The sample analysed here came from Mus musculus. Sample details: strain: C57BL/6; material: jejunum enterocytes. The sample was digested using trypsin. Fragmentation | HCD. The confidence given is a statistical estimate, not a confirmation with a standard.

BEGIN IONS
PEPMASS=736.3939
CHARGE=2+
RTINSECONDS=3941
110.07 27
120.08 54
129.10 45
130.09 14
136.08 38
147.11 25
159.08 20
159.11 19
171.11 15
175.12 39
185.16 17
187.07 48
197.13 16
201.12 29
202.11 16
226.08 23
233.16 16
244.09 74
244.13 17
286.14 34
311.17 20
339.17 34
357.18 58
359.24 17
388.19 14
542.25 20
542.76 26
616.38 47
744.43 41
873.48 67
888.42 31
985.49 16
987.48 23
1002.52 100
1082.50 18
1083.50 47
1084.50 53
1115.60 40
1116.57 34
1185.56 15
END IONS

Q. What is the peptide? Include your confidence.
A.
#1 ENLLEEQGSIALR	0.99

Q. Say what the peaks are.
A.
y9	1002.52
b2	244.09
y8	873.48
b3	357.18
y6	616.38
y7	744.43
y10	1115.60
y1	175.12
b3-18	339.17
int(SI)	201.12
b2-18	226.08
y3	359.24
y9-17	985.49

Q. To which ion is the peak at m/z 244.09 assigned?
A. That peak, m/z 244.09, is b2: the first 2 residues (EN), charge 1+.